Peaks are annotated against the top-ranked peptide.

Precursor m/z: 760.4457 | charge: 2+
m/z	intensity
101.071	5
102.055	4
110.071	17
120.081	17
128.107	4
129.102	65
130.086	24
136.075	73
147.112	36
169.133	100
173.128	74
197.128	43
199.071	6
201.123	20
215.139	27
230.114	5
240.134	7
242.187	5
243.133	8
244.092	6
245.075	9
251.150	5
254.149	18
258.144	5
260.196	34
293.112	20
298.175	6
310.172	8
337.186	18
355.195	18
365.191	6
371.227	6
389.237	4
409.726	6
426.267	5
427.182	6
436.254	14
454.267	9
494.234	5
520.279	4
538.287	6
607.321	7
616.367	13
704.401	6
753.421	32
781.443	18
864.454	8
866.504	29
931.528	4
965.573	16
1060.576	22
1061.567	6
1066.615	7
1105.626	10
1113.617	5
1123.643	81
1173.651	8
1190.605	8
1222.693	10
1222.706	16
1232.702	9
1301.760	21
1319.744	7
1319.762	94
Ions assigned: 147.112 y1, 260.196 y2, 389.237 y3, 616.367 y5, 753.421 y6, 866.504 y7, 965.573 y8, 1066.615 y9, 1123.643 y10, 1222.706 y11, 1319.762 y12, 201.123 b2, 298.175 b3, 454.267 b5, 129.102 y1-H2O, 130.086 y1-NH3, 242.187 y2-H2O, 371.227 y3-H2O, 1105.626 y10-H2O, 1301.760 y12-H2O, 436.254 b5-H2O, 173.128 a2, 426.267 a5, 169.133 int PV-CO, 197.128 int PV, 215.139 int IE-CO, 240.134 int VGT-H2O, 243.133 int IE, 251.150 int IH, 254.149 int PVG, 258.144 int VGT, 355.195 int PVGT, 365.191 int IHN, 494.234 int HNIE, 102.055 immonium E, 110.071 immonium H
Peptide call: SIPVGTVIHNIELK 0.99
Mass error: -0.1 ppm
Explained intensity: 74%
Backbone bonds with an ion: 11 of 13
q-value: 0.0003
Observed mass: 1518.877 Da
Order taken from the database: S1-I2, N10-I11

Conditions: The enzyme used for digestion was trypsin. Measured on Q Exactive. The software merged each recognised isotope cluster into one peak at charge 1.